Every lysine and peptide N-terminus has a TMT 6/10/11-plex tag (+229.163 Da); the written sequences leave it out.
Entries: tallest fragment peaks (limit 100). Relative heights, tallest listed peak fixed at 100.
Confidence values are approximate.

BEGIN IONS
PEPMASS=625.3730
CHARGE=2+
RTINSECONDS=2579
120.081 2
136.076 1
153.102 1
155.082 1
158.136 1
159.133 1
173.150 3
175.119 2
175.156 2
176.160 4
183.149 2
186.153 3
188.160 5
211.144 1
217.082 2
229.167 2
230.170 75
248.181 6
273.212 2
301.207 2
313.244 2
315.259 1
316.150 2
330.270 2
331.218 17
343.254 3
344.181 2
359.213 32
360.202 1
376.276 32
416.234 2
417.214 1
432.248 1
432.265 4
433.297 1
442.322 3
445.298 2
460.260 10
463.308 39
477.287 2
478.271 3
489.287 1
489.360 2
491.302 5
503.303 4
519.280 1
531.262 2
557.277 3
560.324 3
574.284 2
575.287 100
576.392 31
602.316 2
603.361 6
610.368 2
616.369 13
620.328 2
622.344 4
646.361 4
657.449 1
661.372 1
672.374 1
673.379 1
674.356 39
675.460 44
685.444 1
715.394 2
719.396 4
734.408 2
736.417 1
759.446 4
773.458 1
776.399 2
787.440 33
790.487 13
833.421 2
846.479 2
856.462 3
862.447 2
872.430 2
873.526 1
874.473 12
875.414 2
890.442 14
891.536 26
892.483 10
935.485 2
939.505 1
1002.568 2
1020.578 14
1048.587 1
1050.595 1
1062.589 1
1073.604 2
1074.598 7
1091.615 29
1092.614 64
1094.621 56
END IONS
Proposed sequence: ETDVLSK, 0.99
Elemental formula: C49[13C]8H98N10[15N]2O18
Calculated monoisotopic mass: 1248.7331 Da
Error: -1.3 ppm
Intensity explained: 62%
Bonds covered: 6 of 6
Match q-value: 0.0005
Organism: Drosophila melanogaster
Residues whose order the peaks leave open: none
Ion assignments:
217.082  int TD
230.170  intact tag
316.150  int TDV
331.218  a1
359.213  b1
376.276  y1
432.265  a2
445.298  y2-H2O
460.260  b2
463.308  y2
557.277  b3-H2O
575.287  b3
576.392  y3
616.369  p-H2O²⁺
646.361  a4
657.449  y4-H2O
674.356  b4
675.460  y4
759.446  a5
773.458  y5-NH3
787.440  b5
790.487  y5
846.479  a6
856.462  b6-H2O
873.526  y6-H2O
874.473  b6
891.536  y6

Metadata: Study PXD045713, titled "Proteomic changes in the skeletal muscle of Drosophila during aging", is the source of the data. organism=Drosophila melanogaster. Sample conditions: run type: fraction series; strain: w1118; material: thorax (skeletal muscle), male; mixed conditions: age 1 week and 8 weeks; fraction: 9. The peptides result from digestion with trypsin. The instrument in this experiment was Orbitrap Fusion; ions were fragmented by HCD.